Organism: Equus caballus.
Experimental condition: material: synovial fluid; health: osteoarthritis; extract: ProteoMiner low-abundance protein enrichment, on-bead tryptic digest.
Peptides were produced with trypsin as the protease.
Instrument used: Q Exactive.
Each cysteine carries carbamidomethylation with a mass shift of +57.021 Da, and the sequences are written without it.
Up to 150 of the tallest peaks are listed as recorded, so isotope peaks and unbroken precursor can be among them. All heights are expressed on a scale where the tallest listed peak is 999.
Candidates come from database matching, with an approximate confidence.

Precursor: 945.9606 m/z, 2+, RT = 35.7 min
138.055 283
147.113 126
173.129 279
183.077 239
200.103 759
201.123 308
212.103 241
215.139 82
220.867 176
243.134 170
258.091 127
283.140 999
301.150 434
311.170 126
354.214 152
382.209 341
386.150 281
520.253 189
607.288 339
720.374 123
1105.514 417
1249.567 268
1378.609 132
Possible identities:
1) AQTVLEGSPCQLSCNVK (99%)
Modifications: only the fixed ones
Chemical formula: C77H131N23O28S2
Mass error: +4.8 ppm
Intensity explained: 85%
Backbone bonds with an ion: 9 of 16
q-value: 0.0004
Source protein: Matrix remodeling associated 5 (MXRA5, F6PJV0)
Protein positions: 511-527
Identified fragments: y1 (147.11), TV-CO internal (173.13), b2-NH3 (183.08), b2 (200.10), TV internal (201.12), LE-CO internal (215.14), LE internal (243.13), PC internal (258.09), b3-H2O (283.14), b3 (301.15), b4-H2O (382.21), PCQ internal (386.15), y4 (520.25), y5 (607.29), y6 (720.37), y9 (1105.51), y11 (1249.57), y12 (1378.61)